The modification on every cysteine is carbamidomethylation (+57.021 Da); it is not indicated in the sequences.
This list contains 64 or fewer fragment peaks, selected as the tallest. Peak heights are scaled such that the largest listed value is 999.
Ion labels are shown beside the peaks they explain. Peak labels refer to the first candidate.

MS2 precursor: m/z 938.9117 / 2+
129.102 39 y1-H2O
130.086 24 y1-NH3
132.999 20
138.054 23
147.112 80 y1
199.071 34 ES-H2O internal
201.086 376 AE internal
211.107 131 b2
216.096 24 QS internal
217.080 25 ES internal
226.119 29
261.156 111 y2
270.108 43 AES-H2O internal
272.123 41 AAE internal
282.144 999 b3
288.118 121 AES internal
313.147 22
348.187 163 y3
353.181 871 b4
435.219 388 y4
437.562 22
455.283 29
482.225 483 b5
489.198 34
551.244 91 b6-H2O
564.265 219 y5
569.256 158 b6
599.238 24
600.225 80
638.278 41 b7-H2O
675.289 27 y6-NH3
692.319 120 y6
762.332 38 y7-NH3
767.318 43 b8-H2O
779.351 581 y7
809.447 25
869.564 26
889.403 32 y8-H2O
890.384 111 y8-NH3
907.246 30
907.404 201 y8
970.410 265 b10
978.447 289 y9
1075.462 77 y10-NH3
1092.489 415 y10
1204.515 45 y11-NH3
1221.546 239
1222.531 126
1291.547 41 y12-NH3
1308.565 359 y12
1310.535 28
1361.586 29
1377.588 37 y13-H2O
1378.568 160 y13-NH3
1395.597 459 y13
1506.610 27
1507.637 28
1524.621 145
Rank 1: LN(-17.03)AAESSENAQSQESSNK
Probability correct: 0.75
Also possible: other (prob. 0.25)

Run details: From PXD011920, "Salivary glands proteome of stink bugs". enzyme=trypsin. Instrument | Q Exactive Plus.